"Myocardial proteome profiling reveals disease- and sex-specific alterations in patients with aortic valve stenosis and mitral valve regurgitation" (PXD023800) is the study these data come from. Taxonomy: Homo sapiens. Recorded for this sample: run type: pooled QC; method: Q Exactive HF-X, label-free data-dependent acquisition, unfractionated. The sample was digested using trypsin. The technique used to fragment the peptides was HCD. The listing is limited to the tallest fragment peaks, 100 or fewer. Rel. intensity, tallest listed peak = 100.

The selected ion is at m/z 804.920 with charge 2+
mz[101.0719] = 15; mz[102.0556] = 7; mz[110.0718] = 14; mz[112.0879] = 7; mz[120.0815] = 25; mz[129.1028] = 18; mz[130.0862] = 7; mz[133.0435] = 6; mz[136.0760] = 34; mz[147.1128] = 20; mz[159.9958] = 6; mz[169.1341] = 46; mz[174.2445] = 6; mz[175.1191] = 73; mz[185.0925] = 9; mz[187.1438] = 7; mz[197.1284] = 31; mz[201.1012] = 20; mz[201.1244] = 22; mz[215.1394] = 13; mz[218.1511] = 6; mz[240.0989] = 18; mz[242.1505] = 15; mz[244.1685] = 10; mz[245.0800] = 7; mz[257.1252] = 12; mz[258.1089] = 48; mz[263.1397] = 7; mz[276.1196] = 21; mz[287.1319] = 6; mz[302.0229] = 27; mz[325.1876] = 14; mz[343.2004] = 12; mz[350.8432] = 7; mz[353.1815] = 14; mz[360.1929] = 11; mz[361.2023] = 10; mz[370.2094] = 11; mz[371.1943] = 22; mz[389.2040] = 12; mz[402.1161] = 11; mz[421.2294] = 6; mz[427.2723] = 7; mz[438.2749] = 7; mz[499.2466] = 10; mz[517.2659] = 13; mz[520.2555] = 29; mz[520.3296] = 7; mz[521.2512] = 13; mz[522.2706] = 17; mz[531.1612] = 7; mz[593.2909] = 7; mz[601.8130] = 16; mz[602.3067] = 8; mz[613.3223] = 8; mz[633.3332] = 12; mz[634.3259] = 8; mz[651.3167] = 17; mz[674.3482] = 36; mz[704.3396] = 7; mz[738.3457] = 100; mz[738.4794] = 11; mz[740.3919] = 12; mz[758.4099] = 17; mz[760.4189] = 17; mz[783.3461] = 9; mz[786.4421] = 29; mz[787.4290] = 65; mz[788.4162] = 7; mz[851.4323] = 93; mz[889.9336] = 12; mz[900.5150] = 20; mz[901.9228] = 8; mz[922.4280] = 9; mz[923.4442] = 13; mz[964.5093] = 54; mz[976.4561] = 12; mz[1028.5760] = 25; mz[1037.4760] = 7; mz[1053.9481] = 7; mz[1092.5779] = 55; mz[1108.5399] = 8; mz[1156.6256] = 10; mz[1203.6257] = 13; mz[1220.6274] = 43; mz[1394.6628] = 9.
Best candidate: SSTLQQLISETM[Oxidation]VR [0.99]
Backbone bonds with an ion: 10 of 13; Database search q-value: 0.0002; Protein match: Ryanodine receptor 2 (RYR2, Q92736); Position in protein: 2055-2068; Species: Homo sapiens; Order not fixed by the main ion series: S1-T3, M12-V13
Marked peaks:
- 101.0719: imm(Q)
- 102.0556: imm(E)
- 112.0879: imm(R-NH3)
- 175.1191: y(1)
- 187.1438: int TL-CO
- 197.1284: int TL-H2O
- 201.1244: int IS
- 215.1394: int TL
- 242.1505: int LQ
- 257.1252: int QQ
- 258.1089: b(3)-H2O
- 276.1196: b(3)
- 325.1876: int TLQ-H2O
- 343.2004: int TLQ
- 370.2094: int LQQ
- 371.1943: b(4)-H2O
- 389.2040: b(4)
- 421.2294: y(3)
- 499.2466: b(5)-H2O
- 517.2659: b(5)
- 522.2706: y(4)
- 601.8130: y(10)-H2O^2
- 602.3067: y(10)-NH3^2
- 651.3167: y(5)
- 674.3482: y(6)-CH4SO
- 738.3457: y(6)
- 740.3919: b(7)-H2O
- 758.4099: b(7)
- 787.4290: y(7)-CH4SO
- 851.4323: y(7)
- 900.5150: y(8)-CH4SO
- 964.5093: y(8)
- 1028.5760: y(9)-CH4SO
- 1092.5779: y(9)
- 1203.6257: y(10)-NH3
- 1220.6274: y(10)